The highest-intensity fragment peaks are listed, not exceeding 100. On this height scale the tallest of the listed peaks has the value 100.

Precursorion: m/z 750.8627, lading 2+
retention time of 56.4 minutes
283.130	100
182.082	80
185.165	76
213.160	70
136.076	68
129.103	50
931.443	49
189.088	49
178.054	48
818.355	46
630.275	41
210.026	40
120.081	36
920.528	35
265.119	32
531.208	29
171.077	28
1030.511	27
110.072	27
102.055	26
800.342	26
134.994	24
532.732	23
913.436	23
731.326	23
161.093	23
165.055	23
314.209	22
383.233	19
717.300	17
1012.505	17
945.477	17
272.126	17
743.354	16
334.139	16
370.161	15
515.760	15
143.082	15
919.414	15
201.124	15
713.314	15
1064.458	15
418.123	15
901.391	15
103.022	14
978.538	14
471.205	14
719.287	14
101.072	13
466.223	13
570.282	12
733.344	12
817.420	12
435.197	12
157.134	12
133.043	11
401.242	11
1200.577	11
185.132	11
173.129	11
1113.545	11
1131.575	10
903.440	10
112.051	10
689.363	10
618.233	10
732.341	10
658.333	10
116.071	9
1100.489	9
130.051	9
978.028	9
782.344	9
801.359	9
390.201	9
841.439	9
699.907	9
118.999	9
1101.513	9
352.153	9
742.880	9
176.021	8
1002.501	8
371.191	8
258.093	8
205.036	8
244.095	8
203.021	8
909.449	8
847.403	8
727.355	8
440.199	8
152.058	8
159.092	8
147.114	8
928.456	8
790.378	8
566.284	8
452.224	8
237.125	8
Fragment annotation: 182.082 [y1], 283.130 [y2], 370.161 [y3], 471.205 [y4], 570.282 [y5], 1100.489 [y9], 213.160 [b2], 314.209 [b3], 401.242 [b4], 658.333 [b6], 818.355 [b7], 931.443 [b8], 1030.511 [b9], 1131.575 [b10], 265.119 [y2-H2O], 352.153 [y3-H2O], 383.233 [b4-H2O], 800.342 [b7-H2O], 913.436 [b8-H2O], 1012.505 [b9-H2O], 1113.545 [b10-H2O], 1200.577 [b11-H2O], 185.165 [a2], 418.123 [int(PC[+57.0215]C[+57.0215])], 531.208 [int(PC[+57.0215]C[+57.0215]I)], 630.275 [int(PC[+57.0215]C[+57.0215]IV)], 731.326 [int(PC[+57.0215]C[+57.0215]IVT)], 133.043 [immonium C(cam)], 136.076 [immonium Y]
Top candidate: LVTSPC[+57.0215]C[+57.0215]IVTSTY
Conf.: firm, 99%
Modifications: carbamidomethylation on C6 and carbamidomethylation on C7; Molecular formula: C64H105N15O22S2; Mass error: +7.2 ppm; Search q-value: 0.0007; Observed mass: 1499.711 Da; Peptide ends: one end was not made by the enzyme; Order not fixed by the main ion series: L1-V2, P5-C6

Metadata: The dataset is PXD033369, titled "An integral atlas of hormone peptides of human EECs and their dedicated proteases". Organism of origin: Homo sapiens. The sample: genotype: PCSK1 knockout. Peptides were generated by digestion with trypsin. Which instrument? Orbitrap Exploris 480.